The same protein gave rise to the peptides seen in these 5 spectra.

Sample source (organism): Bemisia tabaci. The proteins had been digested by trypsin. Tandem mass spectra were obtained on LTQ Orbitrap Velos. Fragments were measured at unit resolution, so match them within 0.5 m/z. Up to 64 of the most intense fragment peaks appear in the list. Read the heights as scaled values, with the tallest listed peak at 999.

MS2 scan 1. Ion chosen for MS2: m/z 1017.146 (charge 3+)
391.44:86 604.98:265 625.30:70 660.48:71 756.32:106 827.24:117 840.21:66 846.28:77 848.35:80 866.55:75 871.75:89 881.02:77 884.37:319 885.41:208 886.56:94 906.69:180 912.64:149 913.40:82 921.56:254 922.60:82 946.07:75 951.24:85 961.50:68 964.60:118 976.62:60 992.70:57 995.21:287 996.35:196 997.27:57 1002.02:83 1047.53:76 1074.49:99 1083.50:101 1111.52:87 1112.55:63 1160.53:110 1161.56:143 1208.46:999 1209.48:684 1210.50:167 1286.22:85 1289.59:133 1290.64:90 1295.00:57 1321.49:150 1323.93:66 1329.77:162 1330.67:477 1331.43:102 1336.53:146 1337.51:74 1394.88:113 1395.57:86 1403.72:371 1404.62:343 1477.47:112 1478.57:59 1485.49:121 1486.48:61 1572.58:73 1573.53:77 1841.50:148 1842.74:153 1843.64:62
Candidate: AKLVADTFNSIEGMSC(mmts)QPVQGAMYAFPK
P(correct): 99%
Identified fragments:
y5	625.30
y6	756.32
y7	827.24
y8	884.37
y10	1111.52
y11	1208.46
y12	1336.53
y13	1485.49
y14	1572.58
y16++	881.02
y18++	1002.02
b8	846.28
b10	1047.53
b11	1160.53
b12	1289.59
b14	1477.47
b17++	921.56
b20++	1083.50
b24++	1295.00
b26++	1403.72
y16-H2O++	871.75
b16-H2O++	848.35
b20-H2O++	1074.49
b25-NH3++ or b25-H2O++	1321.49
y8 iso1	885.41
y10 iso1	1112.55
y11 iso1	1209.48
b12 iso1	1290.64
y12 iso1	1337.51
b14 iso1	1478.57
y13 iso1	1486.48
y14 iso1	1573.53

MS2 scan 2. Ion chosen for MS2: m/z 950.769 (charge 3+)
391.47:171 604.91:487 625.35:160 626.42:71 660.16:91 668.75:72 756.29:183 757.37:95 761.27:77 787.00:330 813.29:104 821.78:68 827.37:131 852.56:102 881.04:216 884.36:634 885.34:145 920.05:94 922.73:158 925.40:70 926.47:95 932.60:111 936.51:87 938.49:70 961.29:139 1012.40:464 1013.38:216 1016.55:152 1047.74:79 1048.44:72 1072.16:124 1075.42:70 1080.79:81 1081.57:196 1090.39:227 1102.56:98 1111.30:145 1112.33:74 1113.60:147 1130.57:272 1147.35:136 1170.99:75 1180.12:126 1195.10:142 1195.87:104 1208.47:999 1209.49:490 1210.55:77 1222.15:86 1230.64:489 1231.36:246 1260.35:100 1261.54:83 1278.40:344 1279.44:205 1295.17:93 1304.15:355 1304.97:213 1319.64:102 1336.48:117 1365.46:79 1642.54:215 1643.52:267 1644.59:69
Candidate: LVADTFNSIEGMSC(mmts)QPVQGAMYAFPK
P(correct): 99%
Identified fragments:
y5	625.35
y6	756.29
y7	827.37
y8	884.36
y9	1012.40
y10	1111.30
y11	1208.47
y11++	604.91
y12	1336.48
y12++	668.75
y14++	787.00
y15++	852.56
y16++	881.04
y20++	1102.56
b7	761.27
b9	961.29
b10	1090.39
b11	1147.35
b12	1278.40
b13	1365.46
b15	1642.54
b15++	821.78
b17++	920.05
b20++	1047.74
b21++	1113.60
b22++	1195.10
b23++	1230.64
b24++	1304.15
y17-H2O++	936.51
b11-NH3	1130.57
b24-H2O++	1295.17
y24++ or y12-NH3	1319.64
y5 iso1	626.42
y6 iso1	757.37
y8 iso1	885.34
y9 iso1	1013.38
y10 iso1	1112.33
y11 iso1	1209.49
b12 iso1	1279.44
b15 iso1	1643.52

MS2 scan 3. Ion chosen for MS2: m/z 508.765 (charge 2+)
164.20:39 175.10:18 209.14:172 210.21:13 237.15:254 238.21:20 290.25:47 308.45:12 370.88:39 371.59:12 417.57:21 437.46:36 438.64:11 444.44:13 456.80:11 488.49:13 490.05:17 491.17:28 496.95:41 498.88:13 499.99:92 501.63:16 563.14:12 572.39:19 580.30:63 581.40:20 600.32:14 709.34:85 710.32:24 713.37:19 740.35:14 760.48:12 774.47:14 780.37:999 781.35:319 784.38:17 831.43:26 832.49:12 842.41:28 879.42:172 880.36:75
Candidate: HVAEYIER
P(correct): 90%
Identified fragments:
y1	175.10
y4	580.30
y5	709.34
y6	780.37
y7	879.42
b2	237.15
b6	713.37
b7	842.41
b3-H2O	290.25
a2	209.14
precursor-H2O++	499.99
y4 iso1	581.40
y5 iso1	710.32
y6 iso1	781.35
y7 iso1	880.36

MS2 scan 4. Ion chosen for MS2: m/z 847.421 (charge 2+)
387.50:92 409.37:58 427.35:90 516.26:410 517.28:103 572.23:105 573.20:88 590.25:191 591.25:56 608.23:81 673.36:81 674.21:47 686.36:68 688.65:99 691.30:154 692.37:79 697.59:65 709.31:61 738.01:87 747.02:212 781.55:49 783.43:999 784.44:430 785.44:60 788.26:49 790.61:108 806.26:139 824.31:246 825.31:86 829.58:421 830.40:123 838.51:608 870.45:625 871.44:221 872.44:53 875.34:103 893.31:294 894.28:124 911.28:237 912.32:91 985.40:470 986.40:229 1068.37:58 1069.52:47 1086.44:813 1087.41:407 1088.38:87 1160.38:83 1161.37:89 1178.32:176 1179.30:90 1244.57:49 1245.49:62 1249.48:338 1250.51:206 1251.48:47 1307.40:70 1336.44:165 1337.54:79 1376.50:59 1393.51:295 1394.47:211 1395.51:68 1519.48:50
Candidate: GGSVGSYTDSPGIEVIR
P(correct): 99%
Identified fragments:
y4	516.26
y6	686.36
y7	783.43
y8	870.45
y9	985.40
y10	1086.44
y11	1249.48
y12	1336.44
y13	1393.51
y14++	747.02
y15++	790.61
b7	608.23
b8	709.31
b9	824.31
b10	911.28
b13	1178.32
b14	1307.40
b16	1519.48
y10-H2O	1068.37
y13-NH3	1376.50
y14-H2O++	738.01
b7-H2O	590.25
b8-H2O	691.30
b9-H2O	806.26
b10-H2O	893.31
b13-H2O	1160.38
precursor-H2O++	838.51
y4 iso1	517.28
b7-H2O iso1	591.25
b8-H2O iso1	692.37
y7 iso1	784.44
b9 iso1	825.31
y8 iso1	871.44
b10-H2O iso1	894.28
b10 iso1	912.32
y9 iso1	986.40
y10 iso1	1087.41
b13 iso1	1179.30
y11 iso1	1250.51
y12 iso1	1337.54
y13 iso1	1394.47

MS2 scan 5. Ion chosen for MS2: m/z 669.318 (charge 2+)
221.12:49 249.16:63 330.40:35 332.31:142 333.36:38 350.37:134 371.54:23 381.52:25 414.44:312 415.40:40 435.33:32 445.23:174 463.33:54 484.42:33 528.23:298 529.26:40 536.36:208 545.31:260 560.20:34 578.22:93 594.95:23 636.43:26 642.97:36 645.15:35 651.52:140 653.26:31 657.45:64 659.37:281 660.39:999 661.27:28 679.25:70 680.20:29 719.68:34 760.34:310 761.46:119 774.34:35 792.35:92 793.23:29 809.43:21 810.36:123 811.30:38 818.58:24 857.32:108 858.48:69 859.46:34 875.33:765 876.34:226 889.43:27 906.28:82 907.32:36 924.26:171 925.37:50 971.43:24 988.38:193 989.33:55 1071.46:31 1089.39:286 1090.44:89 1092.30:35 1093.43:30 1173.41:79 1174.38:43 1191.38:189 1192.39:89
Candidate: C(mmts)VTLDTMNPAVK
P(correct): 99%
Identified fragments:
y4	414.44
y5	528.23
y6	659.37
y7	760.34
y8	875.33
y9	988.38
y10	1089.39
y10++	545.31
y11++	594.95
b2	249.16
b4	463.33
b5	578.22
b6	679.25
b7	810.36
b8	924.26
b10	1092.30
b11	1191.38
y8-H2O	857.32
y9-NH3	971.43
y10-H2O	1071.46
y10-H2O++	536.36
b4-H2O	445.23
b5-H2O	560.20
b7-H2O	792.35
b8-H2O	906.28
b11-H2O	1173.41
a2	221.12
precursor-H2O++	660.39
y4 iso1	415.40
y5 iso1	529.26
b6 iso1	680.20
y7 iso1	761.46
b7-H2O iso1	793.23
b7 iso1	811.30
y8 iso1	876.34
b8 iso1	925.37
y9 iso1	989.33
y10 iso1	1090.44
b10 iso1	1093.43
b11 iso1	1192.39

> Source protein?
alanine transaminase (BEMITA_LOCUS6009, A0A9P0A6W7).

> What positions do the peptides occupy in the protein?
CVTLDTMNPAVK (57-68), GGSVGSYTDSPGIEVIR (154-170), HVAEYIER (172-179), AKLVADTFNSIEGMSCQPVQGAMYAFPK (425-452), LVADTFNSIEGMSCQPVQGAMYAFPK (427-452).

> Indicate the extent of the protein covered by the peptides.
65/531 residues (12%).